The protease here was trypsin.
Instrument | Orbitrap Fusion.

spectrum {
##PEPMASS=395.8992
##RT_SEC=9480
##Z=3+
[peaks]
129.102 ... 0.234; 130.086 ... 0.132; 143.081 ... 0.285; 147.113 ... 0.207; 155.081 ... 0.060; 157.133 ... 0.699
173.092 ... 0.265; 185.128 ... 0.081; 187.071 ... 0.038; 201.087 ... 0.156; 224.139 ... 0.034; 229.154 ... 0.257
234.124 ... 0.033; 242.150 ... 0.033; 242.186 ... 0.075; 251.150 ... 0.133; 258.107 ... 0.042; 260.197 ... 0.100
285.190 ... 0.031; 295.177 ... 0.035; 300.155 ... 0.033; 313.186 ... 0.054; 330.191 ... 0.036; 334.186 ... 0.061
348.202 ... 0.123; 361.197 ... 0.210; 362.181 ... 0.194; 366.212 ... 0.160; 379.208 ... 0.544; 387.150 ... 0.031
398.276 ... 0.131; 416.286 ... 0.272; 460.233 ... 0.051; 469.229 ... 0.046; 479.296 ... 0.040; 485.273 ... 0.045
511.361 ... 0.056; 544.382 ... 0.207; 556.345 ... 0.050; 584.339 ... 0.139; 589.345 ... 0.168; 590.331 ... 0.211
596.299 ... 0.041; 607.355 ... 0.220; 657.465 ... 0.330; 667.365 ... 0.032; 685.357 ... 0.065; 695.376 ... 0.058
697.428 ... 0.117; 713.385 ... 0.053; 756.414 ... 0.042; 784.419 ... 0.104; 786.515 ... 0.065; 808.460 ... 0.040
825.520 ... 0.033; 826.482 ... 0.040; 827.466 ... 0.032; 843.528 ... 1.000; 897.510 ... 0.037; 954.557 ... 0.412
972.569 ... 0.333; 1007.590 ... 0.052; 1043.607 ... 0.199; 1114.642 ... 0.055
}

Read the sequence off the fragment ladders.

A neutral mass of 1184.676 Da follows from the precursor at m/z 395.8992 with charge 3+.

The y ladder begins at 19.018 (water plus a proton) and is read from the C-terminus:
y1 147.113: +128.095 = K
y2 260.197: +113.084 = L/I
y? 416.286: +156.089 = a gap that may be R, or G + V (this step gives no order)
y? 544.382: +128.096 = K
y? 657.465: +113.083 = L/I
y? 786.515: +129.050 = E
y? 843.528: +57.013 = G
y? 972.569: +129.041 = E
y? 1043.607: +71.038 = A
y? 1114.642: +71.035 = A
Whole peptide (MH+) minus the last y ion: 71.04 = A

Together the steps give AAAEGELK(156.089 Da)LK, with each open stretch written as its mass. L stands for leucine or isoleucine, which have the same mass.

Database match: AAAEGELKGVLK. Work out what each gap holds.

156.089: GV, 156.090 by calculation
Its calculated mass is 1184.676 Da, and the precursor gives 1184.676.

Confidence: 99%
Identified fragments: y1 = 147.11, y2 = 260.20, y4 = 416.29, y5 = 544.38, y6 = 657.47, y7 = 786.52, y8 = 843.53, y9 = 972.57, y10 = 1043.61, y11 = 1114.64, b2 = 143.08, y1-18 = 129.10, y1-17 = 130.09, y2-18 = 242.19, y4-18 = 398.28, y8-18 = 825.52, y9-18 = 954.56, int. AEG = 258.11, int. KGV = 285.19, int. GEL = 300.16, int. AEGE = 387.15